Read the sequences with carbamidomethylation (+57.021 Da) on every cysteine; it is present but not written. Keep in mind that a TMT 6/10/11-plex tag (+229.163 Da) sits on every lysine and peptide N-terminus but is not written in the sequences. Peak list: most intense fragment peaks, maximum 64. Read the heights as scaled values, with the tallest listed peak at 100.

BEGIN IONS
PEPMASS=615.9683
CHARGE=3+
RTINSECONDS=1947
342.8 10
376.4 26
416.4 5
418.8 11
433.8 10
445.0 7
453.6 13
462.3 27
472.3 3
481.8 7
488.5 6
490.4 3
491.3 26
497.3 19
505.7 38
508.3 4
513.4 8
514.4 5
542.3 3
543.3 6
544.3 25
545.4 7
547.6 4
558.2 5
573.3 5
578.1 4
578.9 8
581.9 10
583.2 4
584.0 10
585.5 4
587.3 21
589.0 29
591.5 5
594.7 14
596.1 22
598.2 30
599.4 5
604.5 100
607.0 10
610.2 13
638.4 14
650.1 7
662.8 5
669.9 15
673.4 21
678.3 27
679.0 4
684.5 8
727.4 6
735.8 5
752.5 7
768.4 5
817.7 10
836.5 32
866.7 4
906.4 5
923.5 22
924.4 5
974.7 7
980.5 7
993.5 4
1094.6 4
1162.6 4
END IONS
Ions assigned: 376.4 = y1 +K; 491.3 = y2 +D; 638.4 = y3 +M[+15.9949]; 752.5 = y4 +N; 433.8 = y5^2 +N; 505.7 = y7^2 +SG; 587.3 = y8^2 +Y; 673.4 = b5; 836.5 = b6 +Y; 418.8 = b6^2; 980.5 = b8 +SG; 1094.6 = b9 +N; 604.5 = b10^2 +N; 678.3 = b11^2 +M[+15.9949]; 993.5 = y7-NH3; 481.8 = b8-H2O^2; 462.3 = y6^2 or b7^2; 923.5 = y6 or b7; 610.2 = p-H2O^3
Peptide call: GSMPAYSGNNM[+15.9949]DK - high, 99%
Mods: oxidation on M11
Theoretical neutral mass: 1844.8803 Da
Mass error: +1.5 ppm
Explained intensity: 52%
Protein's organism: Homo sapiens
Measured neutral mass: 1844.883 Da
Order not shown by the fragments: G1-A5, S7-G8

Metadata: Species: Homo sapiens. The enzyme used for digestion was trypsin. Run on Orbitrap Fusion Lumos, fragmented with CID. The fragment scans are low resolution (about ±0.5 m/z).